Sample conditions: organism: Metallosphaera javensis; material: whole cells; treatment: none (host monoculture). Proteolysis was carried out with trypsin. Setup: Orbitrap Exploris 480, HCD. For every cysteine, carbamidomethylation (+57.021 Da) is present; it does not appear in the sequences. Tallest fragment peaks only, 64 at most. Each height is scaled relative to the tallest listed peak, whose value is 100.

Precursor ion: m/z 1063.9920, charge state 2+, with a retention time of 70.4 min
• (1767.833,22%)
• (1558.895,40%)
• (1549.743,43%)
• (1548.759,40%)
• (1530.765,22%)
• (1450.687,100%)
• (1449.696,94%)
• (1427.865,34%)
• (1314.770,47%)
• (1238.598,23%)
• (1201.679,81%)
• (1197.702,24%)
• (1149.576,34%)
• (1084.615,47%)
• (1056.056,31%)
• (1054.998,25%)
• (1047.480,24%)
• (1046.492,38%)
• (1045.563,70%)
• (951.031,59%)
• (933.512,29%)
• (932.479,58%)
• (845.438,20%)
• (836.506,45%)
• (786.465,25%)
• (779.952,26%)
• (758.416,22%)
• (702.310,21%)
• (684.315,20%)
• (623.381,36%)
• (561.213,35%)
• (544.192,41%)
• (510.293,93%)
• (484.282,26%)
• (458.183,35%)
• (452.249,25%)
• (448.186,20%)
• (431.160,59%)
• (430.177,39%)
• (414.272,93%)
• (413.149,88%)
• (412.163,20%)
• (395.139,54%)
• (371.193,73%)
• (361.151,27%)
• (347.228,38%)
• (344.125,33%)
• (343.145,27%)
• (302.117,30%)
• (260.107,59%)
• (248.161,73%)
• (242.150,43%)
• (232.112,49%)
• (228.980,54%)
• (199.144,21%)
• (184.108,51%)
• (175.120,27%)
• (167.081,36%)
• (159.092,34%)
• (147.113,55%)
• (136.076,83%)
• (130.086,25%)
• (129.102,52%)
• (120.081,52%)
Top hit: QMTSMVGNETDFYLYVTK
Confidence: 99%
Next best: n/a
Modified residues: none
Chemical formula: C94H143N21O31S2
Precursor mass error: -0.3 ppm
Explained intensity: 40%
Cleavages seen: 12 of 17
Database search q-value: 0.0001
Order not shown by the fragments: Q1-M2, G7-E9, T10-D11, F12-Y13
Peaks accounted for: 147.113 = y1 | 248.161 = y2 | 347.228 = y3 | 510.293 = y4 | 623.381 = y5 | 933.512 = y7 | 1149.576 = y9 | 1449.696 = y12 | 1548.759 = y13 | 260.107 = b2 | 361.151 = b3 | 448.186 = b4 | 129.102 = y1-H2O | 130.086 = y1-NH3 | 1530.765 = y13-H2O | 343.145 = b3-H2O | 344.125 = b3-NH3 | 430.177 = b4-H2O | 431.160 = b4-NH3 | 561.213 = b5-H2O | 232.112 = a2 | 1054.998 = precursor-H2O 2+ | 120.081 = F immonium | 136.076 = Y immonium